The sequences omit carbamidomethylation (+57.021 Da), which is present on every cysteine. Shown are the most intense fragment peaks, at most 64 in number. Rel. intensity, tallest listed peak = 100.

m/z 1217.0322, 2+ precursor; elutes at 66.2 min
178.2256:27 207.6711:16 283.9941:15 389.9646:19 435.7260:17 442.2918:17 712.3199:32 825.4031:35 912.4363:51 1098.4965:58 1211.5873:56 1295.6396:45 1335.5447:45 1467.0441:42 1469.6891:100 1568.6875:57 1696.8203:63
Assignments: 712.32: y6 | 825.40: y7 | 912.44: y8 | 1211.59: y10 | 1335.54: b12 | 1469.69: y12 | 1696.82: y14
Call: EFGCDGAQVEEIWSLDSESFK
Probability correct: 0.90
Monoisotopic mass: 2432.0478 Da; Precursor error: +0.8 ppm; Matched intensity: 55%; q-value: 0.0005; From protein: Ubiquitin carboxyl-terminal hydrolase (Uch-L5, Q9XZ61); Position in protein: 24-44; Order not shown by the fragments: E1-A7, Q8-V9, D16-K21

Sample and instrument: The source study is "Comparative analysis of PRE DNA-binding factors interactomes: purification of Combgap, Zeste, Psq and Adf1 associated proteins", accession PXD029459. The biological source of the sample is Drosophila melanogaster. S2 nuclear extract immunoprecipitated with antibody-coupled protein A Sepharose, SDS elution, TCA precipitation, SDC reduction/alkylation, trypsin digestion, SDB-RPS StageTip cleanup; nanoLC C18 reverse phase, Orbitrap Fusion Lumos, DDA with HCD. Recorded for this sample: strain: S2 cells; material: nuclear extract; extract: immunoprecipitation eluate. Protease for the digest: trypsin. For these measurements the instrument was Orbitrap Fusion Lumos.